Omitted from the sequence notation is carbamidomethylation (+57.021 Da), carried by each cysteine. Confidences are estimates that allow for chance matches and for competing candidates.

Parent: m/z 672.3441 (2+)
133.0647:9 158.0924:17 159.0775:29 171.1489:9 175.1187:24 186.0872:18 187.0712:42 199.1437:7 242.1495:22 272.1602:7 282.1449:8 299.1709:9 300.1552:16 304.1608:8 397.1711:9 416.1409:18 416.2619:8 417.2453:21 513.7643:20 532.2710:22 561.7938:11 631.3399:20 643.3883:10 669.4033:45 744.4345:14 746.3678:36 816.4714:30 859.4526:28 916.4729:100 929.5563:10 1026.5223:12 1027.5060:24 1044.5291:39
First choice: DALQGLDVDLER
Confidence: almost certain
Alternatives: none in contention
Modifications: none; Molecular formula: C56H94N16O22; Monoisotopic mass: 1342.6729 Da; Error: +0.6 ppm; Intensity explained: 74%
Fragment ions: 158.0924 y1-NH3; 159.0775 a2; 175.1187 y1; 186.0872 int(QG); 187.0712 b2; 242.1495 int(LQ); 272.1602 a3; 282.1449 b3-H2O; 299.1709 int(LQG); 300.1552 b3; 304.1608 y2; 417.2453 y3; 513.7643 y9-H2O++; 532.2710 y4; 631.3399 y5; 746.3678 y6; 859.4526 y7; 916.4729 y8; 1026.5223 y9-H2O; 1027.5060 y9-NH3; 1044.5291 y9

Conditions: Sample conditions: material: biological traces on historical clothing; extract: SDS-PAGE single band, trypsin digest. Protease for the digest: trypsin. Tandem mass spectra were obtained on Orbitrap Astral.